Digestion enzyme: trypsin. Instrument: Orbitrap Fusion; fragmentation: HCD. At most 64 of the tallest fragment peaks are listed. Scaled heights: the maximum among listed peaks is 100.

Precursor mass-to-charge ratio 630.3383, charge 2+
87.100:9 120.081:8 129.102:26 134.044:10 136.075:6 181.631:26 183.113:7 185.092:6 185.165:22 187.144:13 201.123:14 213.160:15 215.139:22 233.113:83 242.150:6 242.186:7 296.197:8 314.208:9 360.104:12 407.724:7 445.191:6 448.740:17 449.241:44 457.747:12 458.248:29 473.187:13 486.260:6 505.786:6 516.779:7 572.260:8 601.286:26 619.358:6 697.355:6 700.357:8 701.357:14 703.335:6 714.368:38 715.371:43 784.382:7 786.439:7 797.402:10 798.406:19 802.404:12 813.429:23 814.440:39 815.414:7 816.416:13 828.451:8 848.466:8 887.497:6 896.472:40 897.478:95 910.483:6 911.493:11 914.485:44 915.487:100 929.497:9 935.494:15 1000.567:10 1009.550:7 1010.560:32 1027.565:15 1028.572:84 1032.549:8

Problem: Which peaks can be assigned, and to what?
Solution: 233.11 y2, 914.49 b8, 896.47 b8-H2O, 714.37 b6, 601.29 b5, 813.43 b7, 448.74 b8-H2O^2, 1027.57 b9, 473.19 int(DEDI), 360.10 int(DED), 457.75 b8^2, 134.04 y1, 314.21 int(IVT), 296.20 int(IVT-H2O), 242.19 b2, 1009.55 b9-H2O, 486.26 b4

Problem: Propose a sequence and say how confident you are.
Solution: IKDEDIVTLVD (near certain, 99%)